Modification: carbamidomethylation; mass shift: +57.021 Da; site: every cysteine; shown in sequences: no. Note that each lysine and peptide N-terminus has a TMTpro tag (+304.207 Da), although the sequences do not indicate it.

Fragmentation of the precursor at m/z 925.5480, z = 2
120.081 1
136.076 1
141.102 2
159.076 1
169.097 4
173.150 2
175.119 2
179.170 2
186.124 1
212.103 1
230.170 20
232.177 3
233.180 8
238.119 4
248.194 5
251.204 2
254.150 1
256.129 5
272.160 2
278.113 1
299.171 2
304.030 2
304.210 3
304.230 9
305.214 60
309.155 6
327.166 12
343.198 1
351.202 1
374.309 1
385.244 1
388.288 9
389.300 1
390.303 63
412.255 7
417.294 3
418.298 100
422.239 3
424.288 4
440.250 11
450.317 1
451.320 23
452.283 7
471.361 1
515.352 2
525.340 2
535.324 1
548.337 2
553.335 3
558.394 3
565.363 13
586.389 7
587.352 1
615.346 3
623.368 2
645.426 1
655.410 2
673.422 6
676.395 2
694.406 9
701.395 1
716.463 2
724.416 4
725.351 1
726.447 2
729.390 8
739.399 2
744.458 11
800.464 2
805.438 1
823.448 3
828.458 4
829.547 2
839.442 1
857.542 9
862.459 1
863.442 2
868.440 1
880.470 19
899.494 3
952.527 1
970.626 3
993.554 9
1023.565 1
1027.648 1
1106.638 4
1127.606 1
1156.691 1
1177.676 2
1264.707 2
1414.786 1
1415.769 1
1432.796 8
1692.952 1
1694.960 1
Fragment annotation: 451.32 y_1, 565.36 y_2, 694.41 y_3, 823.45 y_4, 880.47 y_5, 993.55 y_6, 1106.64 y_7, 1177.68 y_8, 1264.71 y_9, 1432.80 y_11, 418.30 b_1, 515.35 b_2, 586.39 b_3, 673.42 b_4, 744.46 b_5, 857.54 b_6, 970.63 b_7, 1027.65 b_8, 1156.69 b_9, 548.34 y_2-NH3, 676.40 y_3-H2O, 805.44 y_4-H2O, 862.46 y_5-H2O, 863.44 y_5-NH3, 1414.79 y_11-H2O, 1415.77 y_11-NH3, 655.41 b_4-H2O, 726.45 b_5-H2O, 390.30 a_1, 558.39 a_3, 645.43 a_4, 716.46 a_5, 829.55 a_6, 141.10 int PA-CO, 159.08 int AS, 169.10 int PA, 238.12 int PAS-H2O, 254.15 int SAL-H2O, 256.13 int PAS, 272.16 int SAL, 327.17 int PASA, 343.20 int ASAL, 385.24 int SALL, 440.25 int PASAL, 553.34 int PASALL, 305.21 intact tag
What it could be:
  LPASALLGEENK | high
Modifications: only the fixed ones
Monoisotopic mass: 1849.0806 Da
Precursor error: +0.5 ppm
Share of listed intensity explained: 74%
Source protein: Long-chain specific acyl-CoA dehydrogenase, mitochondrial (Acadl, P15650)
Position in protein: 268-279
Measured neutral mass: 1849.081 Da
Stretches of unproven order: none

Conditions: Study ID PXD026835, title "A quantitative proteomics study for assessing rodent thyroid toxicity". Biological source: Rattus norvegicus. The sample: strain: Wistar (RjHan:WI), male; material: liver; fraction: 2. Protein cleavage by trypsin. MS instrument: Q Exactive HF | fragmentation: HCD.